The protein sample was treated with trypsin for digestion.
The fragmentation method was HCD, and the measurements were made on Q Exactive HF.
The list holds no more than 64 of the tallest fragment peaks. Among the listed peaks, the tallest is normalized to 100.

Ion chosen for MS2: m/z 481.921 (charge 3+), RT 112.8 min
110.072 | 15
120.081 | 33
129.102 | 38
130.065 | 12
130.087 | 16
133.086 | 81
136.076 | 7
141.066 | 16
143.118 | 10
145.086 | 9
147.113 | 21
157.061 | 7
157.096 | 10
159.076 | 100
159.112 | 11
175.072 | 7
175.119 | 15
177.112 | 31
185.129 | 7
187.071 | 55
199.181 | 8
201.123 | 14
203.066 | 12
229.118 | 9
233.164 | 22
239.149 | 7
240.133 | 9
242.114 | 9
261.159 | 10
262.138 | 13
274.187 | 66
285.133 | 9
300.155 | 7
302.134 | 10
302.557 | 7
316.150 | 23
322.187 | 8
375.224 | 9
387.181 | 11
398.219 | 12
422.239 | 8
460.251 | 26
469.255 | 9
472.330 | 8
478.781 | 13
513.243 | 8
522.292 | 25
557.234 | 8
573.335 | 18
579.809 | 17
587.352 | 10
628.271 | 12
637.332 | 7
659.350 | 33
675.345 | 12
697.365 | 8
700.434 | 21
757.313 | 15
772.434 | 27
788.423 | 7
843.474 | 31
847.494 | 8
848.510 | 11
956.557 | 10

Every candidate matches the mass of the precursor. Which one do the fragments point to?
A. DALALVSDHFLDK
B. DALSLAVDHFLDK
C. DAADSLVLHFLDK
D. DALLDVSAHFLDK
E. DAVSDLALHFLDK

(E)

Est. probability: 99%
Fragment annotation: Imm-H = 110.07; Imm-F = 120.08; y(1)-H2O = 129.10; y(1)-NH3 = 130.09; y(1) = 147.11; a(2) = 159.08; b(2) = 187.07; y(2) = 262.14; int(DLA) = 300.16; int(VSD) = 302.13; int(SDL) = 316.15; int(ALH) = 322.19; y(3) = 375.22; int(LHF) = 398.22; y(7)^2 = 422.24; int(ALHF) = 469.26; y(8)^2 = 478.78; int(HFLD) = 513.24; y(4) = 522.29; y(10)^2 = 579.81; y(5) = 659.35; y(6) = 772.43; y(7) = 843.47; y(8) = 956.56